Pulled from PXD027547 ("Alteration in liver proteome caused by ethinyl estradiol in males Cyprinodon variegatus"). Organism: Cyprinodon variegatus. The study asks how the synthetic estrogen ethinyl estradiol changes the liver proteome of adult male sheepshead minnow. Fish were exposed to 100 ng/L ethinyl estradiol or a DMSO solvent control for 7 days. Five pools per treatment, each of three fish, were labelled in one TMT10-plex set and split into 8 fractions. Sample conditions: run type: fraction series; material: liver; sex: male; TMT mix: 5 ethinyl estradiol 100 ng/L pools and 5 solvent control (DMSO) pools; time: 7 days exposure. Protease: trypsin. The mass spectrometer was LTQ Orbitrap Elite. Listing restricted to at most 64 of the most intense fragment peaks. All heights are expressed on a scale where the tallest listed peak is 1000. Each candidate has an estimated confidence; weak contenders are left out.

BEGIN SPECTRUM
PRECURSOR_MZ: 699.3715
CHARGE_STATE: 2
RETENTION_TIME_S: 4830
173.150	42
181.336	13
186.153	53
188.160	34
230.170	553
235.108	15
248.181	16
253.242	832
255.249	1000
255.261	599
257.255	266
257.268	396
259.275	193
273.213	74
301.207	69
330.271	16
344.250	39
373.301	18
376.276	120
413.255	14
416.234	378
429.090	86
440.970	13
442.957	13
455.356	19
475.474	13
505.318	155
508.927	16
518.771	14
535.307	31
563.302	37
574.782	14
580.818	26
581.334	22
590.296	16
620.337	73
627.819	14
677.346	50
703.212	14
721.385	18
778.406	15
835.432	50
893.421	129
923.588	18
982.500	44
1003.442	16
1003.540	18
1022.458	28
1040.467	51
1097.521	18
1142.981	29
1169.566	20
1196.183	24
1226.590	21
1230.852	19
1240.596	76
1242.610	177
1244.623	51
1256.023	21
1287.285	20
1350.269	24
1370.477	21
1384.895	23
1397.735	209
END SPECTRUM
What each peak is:
| m/z | ion |
|---|---|
| 230.170 | whole tag |
| 273.213 | a1 |
| 301.207 | b1 |
| 376.276 | y1 |
| 416.234 | b2 |
| 505.318 | y2 |
| 535.307 | a3 |
| 563.302 | b3 |
| 620.337 | y3 |
| 677.346 | b5 |
| 721.385 | y4 |
| 778.406 | b6 |
| 835.432 | y6 |
| 893.421 | b7 |
| 982.500 | y7 |
| 1022.458 | b8 |
| 1097.521 | y8 |
| 1397.735 | precursor |
Likeliest peptide: (tmt)-ADFGGTDEK(tmt) (0.99)
Modifications: a TMT 6/10/11-plex tag on the N-terminus and a TMT 6/10/11-plex tag on K9 | Formula: C55[13C]8H98N12[15N]2O21 | Calculated monoisotopic mass: 1396.7240 Da | Error: +3.2 ppm | Share of listed intensity explained: 32% | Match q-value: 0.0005